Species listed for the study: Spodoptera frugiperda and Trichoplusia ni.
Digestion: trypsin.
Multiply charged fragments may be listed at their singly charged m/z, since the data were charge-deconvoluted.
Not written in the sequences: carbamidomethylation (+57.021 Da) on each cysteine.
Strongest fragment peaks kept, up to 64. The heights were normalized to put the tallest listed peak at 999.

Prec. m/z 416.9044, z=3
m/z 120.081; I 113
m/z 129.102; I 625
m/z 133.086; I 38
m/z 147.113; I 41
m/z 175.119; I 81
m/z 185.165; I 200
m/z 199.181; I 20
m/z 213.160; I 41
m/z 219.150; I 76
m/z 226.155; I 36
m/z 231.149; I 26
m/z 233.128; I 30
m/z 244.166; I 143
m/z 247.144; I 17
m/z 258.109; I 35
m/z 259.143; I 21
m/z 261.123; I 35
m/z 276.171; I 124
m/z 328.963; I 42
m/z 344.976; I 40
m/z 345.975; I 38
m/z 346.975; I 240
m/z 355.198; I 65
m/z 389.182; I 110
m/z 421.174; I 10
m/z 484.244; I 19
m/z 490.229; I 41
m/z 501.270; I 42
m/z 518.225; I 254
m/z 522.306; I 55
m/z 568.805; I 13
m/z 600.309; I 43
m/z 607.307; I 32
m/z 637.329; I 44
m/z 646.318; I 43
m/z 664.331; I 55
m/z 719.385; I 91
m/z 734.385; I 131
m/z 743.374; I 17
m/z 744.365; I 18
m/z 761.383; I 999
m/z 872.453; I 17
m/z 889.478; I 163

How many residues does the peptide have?
10 amino acid residues.

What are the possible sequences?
{"IVFKPYQEPK": "99%"}

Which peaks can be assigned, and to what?
120.081	immonium F
129.102	y1-H2O+
147.113	y1+
185.165	a2+
213.160	b2+
219.150	internal-VF-CO
226.155	y2-H2O+
233.128	internal-PY-CO
244.166	y2+
247.144	internal-VF
258.109	internal-QE
261.123	internal-PY
276.171	internal-FK
355.198	y3-H2O+
389.182	internal-PYQ
421.174	internal-YQE
484.244	y4-NH3+
501.270	y4+
518.225	internal-PYQE
646.318	y5-H2O+
664.331	y5+
743.374	y6-H2O+
761.383	y6+
872.453	y7-NH3+
889.478	y7+

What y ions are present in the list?
y1, y2, y4, y5, y6 and y7.

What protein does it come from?
Succinate dehydrogenase cytochrome b560 subunit, mitochondrial-like (LOC113505240, A0A7E5WS77, Trichoplusia ni), residues 40 to 49.

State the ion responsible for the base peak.
That peak, m/z 761.383, is y6+: the last 6 residues (PYQEPK), charge 1+.

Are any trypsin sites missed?
Missed cleavages: none.